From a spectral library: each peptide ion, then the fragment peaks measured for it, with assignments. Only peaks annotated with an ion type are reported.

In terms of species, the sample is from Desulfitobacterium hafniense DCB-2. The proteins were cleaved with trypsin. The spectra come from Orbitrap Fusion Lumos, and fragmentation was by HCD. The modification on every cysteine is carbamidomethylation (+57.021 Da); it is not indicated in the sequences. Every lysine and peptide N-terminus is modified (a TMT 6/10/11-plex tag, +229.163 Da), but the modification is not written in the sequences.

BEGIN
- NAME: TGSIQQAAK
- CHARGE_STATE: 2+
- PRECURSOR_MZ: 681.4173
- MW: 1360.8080
        Mass            I          Ion
--------------------------------------
    230.1722          100  cleaved tag
    303.2255            9           a1
    328.1642            2 internal-QQA
    331.2212           11           b1
    360.2474            3           a2
    376.2797           22           y1
    388.2431           14           b2
    447.2818           11           a3
    447.3175           18           y2
    457.2643            3       b3-H2O
    475.2763           37           b3
    518.3560           18           y3
    560.3669           16           a4
    570.3525            3       b4-H2O
    588.3617           20           b4
    629.3890            5       y4-NH3
    646.4156            9           y4
    672.4119            4 precursor-H2O++
    688.4261            7           a5
    716.4212           26           b5
    757.4493            8       y5-NH3
    774.4743            8           y5
    816.4861            5           a6
    844.4814           22           b6
    915.5198           16           b7
    986.5576            8           b8
   1031.6162           11           y8
END
Reliability: confident

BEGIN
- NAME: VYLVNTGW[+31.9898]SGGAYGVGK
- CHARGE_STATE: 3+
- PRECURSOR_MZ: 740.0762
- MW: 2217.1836
        Mass            I          Ion
--------------------------------------
    136.0768           39   Y immonium
    188.1044            3 internal-NT-CO
    198.0890            4 internal-NT-H2O
    202.0838            9 internal-SGG
    214.1199            3  internal-VN
    216.1000            5  internal-NT
    221.0936            7  internal-YG
    230.1720           64  cleaved tag
    255.1099            3 internal-NTG-H2O
    273.1219            4 internal-NTG
    301.2465            6           a1
    329.2416           21           b1
    349.1536            3 internal-GGAY
    376.2792           32           y1
    377.1485            5 internal-TGW[+31.9898]
    420.1551            3 internal-GW[+31.9898]SG
    433.3013          100           y2
    492.3065           49           b2
    532.3705           28           y3
    577.3957            8           a3
    589.3925           95           y4
    605.3915           79           b3
    676.4645            9           a4
    704.4607           84           b4
    752.4572           43           y5
    790.5096            4           a5
    818.5045           45           b5
    823.4954            7           y6
    880.5177            6           y7
    901.5389            5       b6-H2O
    919.5540           20           b6
    937.5361            8           y8
    958.5641            7       b7-H2O
    976.5760           23           b7
   1024.5692            6           y9
   1166.6510            6           a8
   1194.6438            6           b8
   1281.6764            3           b9
   1338.7072            3          b10
   1395.7146            4          b11
   1466.7587            4          b12
END
Reliability: probable